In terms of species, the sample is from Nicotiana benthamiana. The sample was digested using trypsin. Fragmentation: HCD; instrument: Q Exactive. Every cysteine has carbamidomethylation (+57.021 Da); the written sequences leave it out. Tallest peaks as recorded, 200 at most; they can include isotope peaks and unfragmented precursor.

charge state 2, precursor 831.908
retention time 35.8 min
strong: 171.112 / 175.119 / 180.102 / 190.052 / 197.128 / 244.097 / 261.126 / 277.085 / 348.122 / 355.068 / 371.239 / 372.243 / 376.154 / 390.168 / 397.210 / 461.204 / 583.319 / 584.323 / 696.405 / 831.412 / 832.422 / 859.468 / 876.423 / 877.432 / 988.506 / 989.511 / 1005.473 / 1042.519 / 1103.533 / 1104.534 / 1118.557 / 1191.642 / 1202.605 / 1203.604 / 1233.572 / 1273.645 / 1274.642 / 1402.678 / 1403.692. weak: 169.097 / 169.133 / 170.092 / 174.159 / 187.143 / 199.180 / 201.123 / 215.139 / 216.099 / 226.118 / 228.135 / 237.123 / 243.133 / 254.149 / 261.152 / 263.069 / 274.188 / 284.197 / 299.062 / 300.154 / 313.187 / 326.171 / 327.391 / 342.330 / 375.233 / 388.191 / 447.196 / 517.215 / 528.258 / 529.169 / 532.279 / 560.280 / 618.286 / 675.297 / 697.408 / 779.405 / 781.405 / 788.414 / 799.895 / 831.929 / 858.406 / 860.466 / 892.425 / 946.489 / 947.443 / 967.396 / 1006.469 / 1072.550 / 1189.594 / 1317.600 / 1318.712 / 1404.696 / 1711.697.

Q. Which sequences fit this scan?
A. LM(+15.99)EAVDEYIPDPVR
Conf.: firm, 99%

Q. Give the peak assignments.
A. int AV at 171.11, y1 at 175.12, b2-CH4SO at 197.13, b2 at 261.13, y2 at 274.19, int M(+15.99)E at 277.09, int EAV at 300.15, b3-CH4SO at 326.17, int M(+15.99)EA at 348.12, y3 at 371.24, y3 iso1 at 372.24, b3 at 390.17, b4-CH4SO at 397.21, b4 at 461.20, a5 at 532.28, b5 at 560.28, y5 at 583.32, y5 iso1 at 584.32, b6 at 675.30, y6 at 696.41, y6 iso1 at 697.41, y7 at 859.47, y7 iso1 at 860.47, b8 at 967.40, y8 at 988.51, y8 iso1 at 989.51, y9 at 1103.53, y9 iso1 at 1104.53, y10 at 1202.61, y10 iso1 at 1203.60, y11 at 1273.65, y11 iso1 at 1274.64, y12 at 1402.68, y12 iso1 at 1403.69, y12 iso2 at 1404.70

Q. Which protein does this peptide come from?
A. Elongation factor Tu (LOC104224984, A0A1U7W4S3, Nicotiana sylvestris), residues 247 to 260; it is shared, with other genes numbering 3.

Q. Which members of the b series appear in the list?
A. b2, b3, b4, b5, b6 and b8.